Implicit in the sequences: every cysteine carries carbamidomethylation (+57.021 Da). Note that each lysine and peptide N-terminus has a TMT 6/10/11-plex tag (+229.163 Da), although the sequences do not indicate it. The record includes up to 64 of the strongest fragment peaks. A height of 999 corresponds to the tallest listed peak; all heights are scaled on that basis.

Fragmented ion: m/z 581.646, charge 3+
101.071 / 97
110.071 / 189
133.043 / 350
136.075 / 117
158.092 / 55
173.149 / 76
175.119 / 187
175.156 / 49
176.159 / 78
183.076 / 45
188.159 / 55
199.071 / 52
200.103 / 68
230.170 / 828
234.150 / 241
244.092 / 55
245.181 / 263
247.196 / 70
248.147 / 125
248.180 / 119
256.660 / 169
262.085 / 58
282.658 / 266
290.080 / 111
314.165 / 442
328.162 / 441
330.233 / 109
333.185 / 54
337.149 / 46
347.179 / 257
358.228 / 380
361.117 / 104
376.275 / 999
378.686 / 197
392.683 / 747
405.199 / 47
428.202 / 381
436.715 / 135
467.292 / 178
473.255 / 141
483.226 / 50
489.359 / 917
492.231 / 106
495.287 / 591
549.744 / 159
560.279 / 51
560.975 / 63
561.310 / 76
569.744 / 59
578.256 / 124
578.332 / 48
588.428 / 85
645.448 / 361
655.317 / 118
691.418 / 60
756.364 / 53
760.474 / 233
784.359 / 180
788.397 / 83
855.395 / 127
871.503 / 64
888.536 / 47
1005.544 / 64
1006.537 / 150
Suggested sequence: QHCEAQDGVIK
Estimated probability: 99%
Formula: C68[13C]8H125N19[15N]2O23S
Backbone bonds with an ion: 10 of 10
From protein: Bromodomain adjacent to zinc finger domain protein 1A (Baz1a, O88379)
Residues: 230-240
Protein's organism: Mus musculus
Order not fixed by the main ion series: none
Fragment matches: 101.071 = Imm-Q | 110.071 = Imm-H | 133.043 = Imm-C(cam) | 200.103 = internal AQ | 230.170 = whole tag | 244.092 = internal QD | 245.181 = y2++ | 248.147 = b2++ | 262.085 = internal CE-CO | 290.080 = internal CE | 328.162 = b3++ | 330.233 = a1 | 358.228 = b1 | 361.117 = internal CEA | 376.275 = y1 | 392.683 = b4++ | 428.202 = b5++ | 467.292 = a2 | 483.226 = b6-H2O++ | 489.359 = y2 | 492.231 = b6++ | 495.287 = b2 | 549.744 = b7++ | 569.744 = b8-NH3++ | 578.256 = b8++ | 588.428 = y3 | 645.448 = y4 | 655.317 = b3 | 756.364 = a4 | 760.474 = y5 | 784.359 = b4 | 855.395 = b5 | 871.503 = y6-NH3 | 888.536 = y6

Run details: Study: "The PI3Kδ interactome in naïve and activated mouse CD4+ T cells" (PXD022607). The sample under study is from Mus musculus. Conditions of this sample: material: CD4+ T cell blasts; extract: streptavidin affinity purification; mixed: p110δ-AviTag vs control pull-down, unstimulated vs TCR-stimulated. The digesting enzyme was trypsin. The measurements used Q Exactive Plus as the mass spectrometer and HCD for fragmentation.